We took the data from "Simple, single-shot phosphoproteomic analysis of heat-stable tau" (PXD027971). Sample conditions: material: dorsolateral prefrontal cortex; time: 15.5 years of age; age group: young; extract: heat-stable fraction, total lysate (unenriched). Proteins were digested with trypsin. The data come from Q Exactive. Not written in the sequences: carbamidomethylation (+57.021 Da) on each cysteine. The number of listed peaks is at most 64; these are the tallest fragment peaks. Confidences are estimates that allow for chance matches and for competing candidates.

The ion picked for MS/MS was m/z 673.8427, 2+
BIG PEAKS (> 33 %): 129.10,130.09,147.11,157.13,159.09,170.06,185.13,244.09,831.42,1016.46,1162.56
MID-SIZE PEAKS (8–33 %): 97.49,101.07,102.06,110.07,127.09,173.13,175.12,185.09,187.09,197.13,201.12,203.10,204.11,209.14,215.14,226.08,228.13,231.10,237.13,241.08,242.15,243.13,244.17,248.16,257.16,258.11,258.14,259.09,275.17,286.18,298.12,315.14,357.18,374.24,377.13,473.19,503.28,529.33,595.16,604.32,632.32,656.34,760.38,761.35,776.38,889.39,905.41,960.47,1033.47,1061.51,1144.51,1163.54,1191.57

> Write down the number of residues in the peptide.
Number of residues: 12.

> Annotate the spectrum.
immonium Q (101.07); immonium E (102.06); y1-H2O+ (129.10); y1-NH3+ (130.09); y1+ (147.11); a2+ (157.13); b2+ (185.13); y2-H2O+ (257.16); y2-NH3+ (258.14); y2+ (275.17); b3+ (286.18); int. EVQ (357.18); y3+ (374.24); y4+ (503.28); y5+ (632.32); y6+ (760.38); y7+ (831.42); y8+ (960.47); y9+ (1061.51); y10+ (1162.56)

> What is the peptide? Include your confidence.
AITTQ[Deamidated]AQEEVQK
ID confidence: 99%
Competing matches: none

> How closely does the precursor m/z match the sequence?
Compared with the calculated m/z (673.8435), the error amounts to -1.2 ppm.

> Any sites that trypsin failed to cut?
No site was missed.

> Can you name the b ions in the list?
b2 and b3.